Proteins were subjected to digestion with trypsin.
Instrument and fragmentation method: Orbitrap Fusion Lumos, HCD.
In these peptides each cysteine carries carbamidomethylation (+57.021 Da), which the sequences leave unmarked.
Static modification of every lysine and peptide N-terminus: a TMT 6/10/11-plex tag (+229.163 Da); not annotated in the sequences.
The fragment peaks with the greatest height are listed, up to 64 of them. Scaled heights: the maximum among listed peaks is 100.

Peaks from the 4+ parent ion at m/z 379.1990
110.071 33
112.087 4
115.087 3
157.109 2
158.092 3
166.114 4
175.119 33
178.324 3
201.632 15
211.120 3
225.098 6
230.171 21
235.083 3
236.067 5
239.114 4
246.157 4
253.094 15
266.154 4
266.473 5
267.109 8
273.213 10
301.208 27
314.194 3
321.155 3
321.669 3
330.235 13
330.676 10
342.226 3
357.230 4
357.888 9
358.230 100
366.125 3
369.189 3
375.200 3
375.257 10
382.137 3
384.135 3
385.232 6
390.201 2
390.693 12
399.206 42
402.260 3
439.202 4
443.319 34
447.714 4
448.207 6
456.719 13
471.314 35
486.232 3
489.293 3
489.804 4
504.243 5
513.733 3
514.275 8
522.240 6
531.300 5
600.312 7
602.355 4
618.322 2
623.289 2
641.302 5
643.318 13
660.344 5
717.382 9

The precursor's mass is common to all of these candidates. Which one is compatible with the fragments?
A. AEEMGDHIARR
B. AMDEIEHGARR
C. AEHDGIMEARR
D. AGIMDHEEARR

AGIMDHEEARR, choice D.

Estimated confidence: 99%
Identified fragments:
- 175.119: y1
- 166.114: y2++
- 402.260: y3
- 201.632: y3++
- 531.300: y4
- 266.154: y4++
- 660.344: y5
- 330.676: y5++
- 399.206: y6++
- 266.473: y6+++
- 456.719: y7++
- 522.240: y8++
- 301.208: b1
- 358.230: b2
- 471.314: b3
- 602.355: b4
- 717.382: b5
- 157.109: y1-H2O
- 158.092: y1-NH3
- 314.194: y2-NH3
- 385.232: y3-NH3
- 514.275: y4-NH3
- 643.318: y5-NH3
- 321.669: y5-H2O++
- 390.201: y6-H2O++
- 390.693: y6-NH3++
- 447.714: y7-H2O++
- 448.207: y7-NH3++
- 273.213: a1
- 330.235: a2
- 443.319: a3
- 225.098: int(DH-CO)
- 239.114: int(HE-CO)
- 253.094: int(DH)
- 267.109: int(HE)
- 382.137: int(DHE)
- 384.135: int(MDH)
- 486.232: int(EEAR)
- 110.071: immonium H
- 112.087: immonium R-NH3
- 230.171: intact tag